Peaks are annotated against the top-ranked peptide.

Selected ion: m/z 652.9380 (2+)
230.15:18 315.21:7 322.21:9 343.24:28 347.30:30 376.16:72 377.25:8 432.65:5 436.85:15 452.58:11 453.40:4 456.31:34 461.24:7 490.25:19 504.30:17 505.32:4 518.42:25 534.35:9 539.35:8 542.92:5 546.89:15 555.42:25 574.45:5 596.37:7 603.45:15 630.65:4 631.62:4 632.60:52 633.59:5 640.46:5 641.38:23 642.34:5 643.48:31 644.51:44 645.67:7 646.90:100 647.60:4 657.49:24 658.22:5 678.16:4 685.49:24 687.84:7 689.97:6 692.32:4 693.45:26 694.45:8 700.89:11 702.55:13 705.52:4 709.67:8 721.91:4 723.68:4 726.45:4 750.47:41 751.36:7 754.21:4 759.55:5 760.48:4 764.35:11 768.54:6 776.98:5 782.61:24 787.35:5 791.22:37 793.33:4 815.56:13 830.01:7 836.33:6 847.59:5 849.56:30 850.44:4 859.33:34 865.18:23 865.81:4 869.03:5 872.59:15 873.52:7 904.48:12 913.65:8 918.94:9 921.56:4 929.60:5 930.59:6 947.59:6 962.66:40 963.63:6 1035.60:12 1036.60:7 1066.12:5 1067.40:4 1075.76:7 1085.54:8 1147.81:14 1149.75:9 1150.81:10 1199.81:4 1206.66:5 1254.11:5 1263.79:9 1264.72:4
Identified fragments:
y1+	376.16
y2+	490.25
y5+	849.56
y6+	962.66
b1+	343.24
b2+	456.31
b5+	815.56
b6+	929.60
a1+	315.21
y3+ or b3+	603.45
b4+ or y4+	702.55
precursor-H2O++	643.48
y1+ 13C	377.25
y5+ 13C	850.44
y6+ 13C	963.63
Putative peptide: (tmt)-LIFVLNK(tmt)
Estimated probability: 95%
Mods: a TMT 6/10/11-plex tag on the N-terminus and a TMT 6/10/11-plex tag on K7 | Molecular formula: C58[13C]8H111N11[15N]2O13 | Mass error: -1.4 ppm | Explained intensity: 24% | Cleavages seen: 4 of 6 | Protein: Nucleolar GTP-binding protein 2 (GNL2, Q13823) | Protein positions: 250-256 | Precursor neutral mass: 1303.861 Da

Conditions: Organism: Homo sapiens. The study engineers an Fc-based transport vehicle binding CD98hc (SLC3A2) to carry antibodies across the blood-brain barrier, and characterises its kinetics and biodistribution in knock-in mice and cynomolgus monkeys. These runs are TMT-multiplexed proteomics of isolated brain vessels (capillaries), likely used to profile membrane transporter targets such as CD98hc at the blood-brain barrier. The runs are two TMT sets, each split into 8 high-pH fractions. Cleavage enzyme: trypsin. The peptide ions were fragmented by CID; the mass spectrometer was Orbitrap Fusion. MS2 resolution: low (0.5 m/z tolerance).